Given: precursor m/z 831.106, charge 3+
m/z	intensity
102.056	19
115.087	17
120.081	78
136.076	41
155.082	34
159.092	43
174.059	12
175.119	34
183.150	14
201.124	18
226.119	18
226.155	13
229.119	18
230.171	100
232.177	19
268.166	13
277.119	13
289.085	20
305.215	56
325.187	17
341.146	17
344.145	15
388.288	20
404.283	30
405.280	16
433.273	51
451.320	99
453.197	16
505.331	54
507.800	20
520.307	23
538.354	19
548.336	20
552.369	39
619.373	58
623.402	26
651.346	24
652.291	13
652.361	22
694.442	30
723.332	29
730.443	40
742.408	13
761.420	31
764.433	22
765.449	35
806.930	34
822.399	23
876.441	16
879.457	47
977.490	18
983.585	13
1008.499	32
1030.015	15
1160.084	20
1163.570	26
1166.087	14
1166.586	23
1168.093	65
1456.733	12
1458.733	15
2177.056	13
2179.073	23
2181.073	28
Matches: {"[+304.2071]-QSMLDEIERDFEAATK[+304.2071]": "almost certain"}
Modifications: a TMTpro tag on the N-terminus and a TMTpro tag on K16; Theoretical neutral mass: 2490.2921 Da; Cleavages seen: 10 of 15; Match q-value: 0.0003; Precursor neutral mass: 2490.296 Da; Stretches of unproven order: I7-E12
Identified fragments: y1 at 451.32, immonium F at 120.08, tag ion at 305.22, b1 at 433.27, b5 at 879.46, y2 at 552.37, y11++ at 806.93, b6 at 1008.50, y4 at 694.44, y3 at 623.40, b3 at 651.35, b2 at 520.31, b4 at 764.43, immonium E at 102.06, a1 at 405.28, y15++ at 1030.02, y10++ at 742.41

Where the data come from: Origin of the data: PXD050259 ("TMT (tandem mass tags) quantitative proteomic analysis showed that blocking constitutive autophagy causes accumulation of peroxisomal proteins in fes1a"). Biological source: Arabidopsis thaliana. Sample conditions: material: seedlings; medium: MS solid medium. The proteins underwent trypsin digestion. Mass spectrometer Q Exactive HF, fragmentation HCD.